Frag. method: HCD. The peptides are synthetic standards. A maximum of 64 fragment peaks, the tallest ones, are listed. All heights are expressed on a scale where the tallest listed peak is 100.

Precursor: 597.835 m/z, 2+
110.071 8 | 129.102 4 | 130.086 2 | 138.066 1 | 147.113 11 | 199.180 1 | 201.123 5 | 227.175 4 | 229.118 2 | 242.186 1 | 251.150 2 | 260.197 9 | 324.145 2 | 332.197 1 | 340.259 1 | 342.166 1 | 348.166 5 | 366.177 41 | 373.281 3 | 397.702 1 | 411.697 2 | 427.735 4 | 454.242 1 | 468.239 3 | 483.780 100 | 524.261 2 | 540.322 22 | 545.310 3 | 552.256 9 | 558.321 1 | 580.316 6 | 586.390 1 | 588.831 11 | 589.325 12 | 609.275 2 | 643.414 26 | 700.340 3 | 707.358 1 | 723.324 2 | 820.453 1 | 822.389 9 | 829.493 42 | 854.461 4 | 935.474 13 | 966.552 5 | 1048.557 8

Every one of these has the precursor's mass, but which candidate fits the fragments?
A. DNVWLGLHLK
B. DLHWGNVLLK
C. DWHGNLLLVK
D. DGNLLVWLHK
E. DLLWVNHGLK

B, that is, DLHWGNVLLK.

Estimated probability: 0.99
Peak annotations: 483.780 = y8^2; 829.493 = y7; 366.177 = b3; 643.414 = y6; 540.322 = y9^2; 935.474 = b8; 589.325 = prec-NH3^2; 588.831 = prec-H2O^2; 147.113 = y1; 552.256 = b4; 260.197 = y2; 822.389 = b7; 110.071 = imm(H); 1048.557 = b9; 348.166 = b3-H2O; 966.552 = y8; 201.123 = a2; 227.175 = internal LL; 129.102 = y1-H2O; 373.281 = y3; 468.239 = b8^2; 524.261 = a4; 130.086 = y1-NH3; 251.150 = internal LH; 723.324 = b6; 324.145 = internal HW; 411.697 = b7^2; 609.275 = b5; 229.118 = b2; 586.390 = y5; 199.180 = internal LL-CO; 242.186 = y2-H2O